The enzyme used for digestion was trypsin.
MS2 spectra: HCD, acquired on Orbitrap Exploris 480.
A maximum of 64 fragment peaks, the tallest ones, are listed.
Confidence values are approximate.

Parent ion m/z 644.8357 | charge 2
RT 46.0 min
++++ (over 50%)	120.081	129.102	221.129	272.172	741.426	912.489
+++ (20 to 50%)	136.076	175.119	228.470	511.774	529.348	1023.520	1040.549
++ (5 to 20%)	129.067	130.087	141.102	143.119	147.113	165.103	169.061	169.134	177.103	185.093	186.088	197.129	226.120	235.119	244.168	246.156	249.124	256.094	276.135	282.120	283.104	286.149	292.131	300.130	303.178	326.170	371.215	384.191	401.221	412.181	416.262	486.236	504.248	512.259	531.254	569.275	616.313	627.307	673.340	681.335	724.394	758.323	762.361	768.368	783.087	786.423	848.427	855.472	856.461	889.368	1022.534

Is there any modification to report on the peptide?
No.

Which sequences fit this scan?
{"TFQGNPDLIQR": 0.99}

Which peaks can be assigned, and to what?
120.08: immonium F; 175.12: y1; 186.09: internal QG; 221.13: a2; 249.12: b2; 276.14: internal FQ; 286.15: y2-NH3; 300.13: internal QGN; 303.18: y2; 326.17: internal PDL; 371.22: y6^2; 416.26: y3; 511.77: y9-H2O^2; 529.35: y4; 724.39: y6-NH3; 741.43: y6; 855.47: y7; 912.49: y8; 1022.53: y9-H2O; 1023.52: y9-NH3; 1040.55: y9

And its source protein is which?
Zinc finger protein 16 (ZNF16, P17020), residues 217 to 227.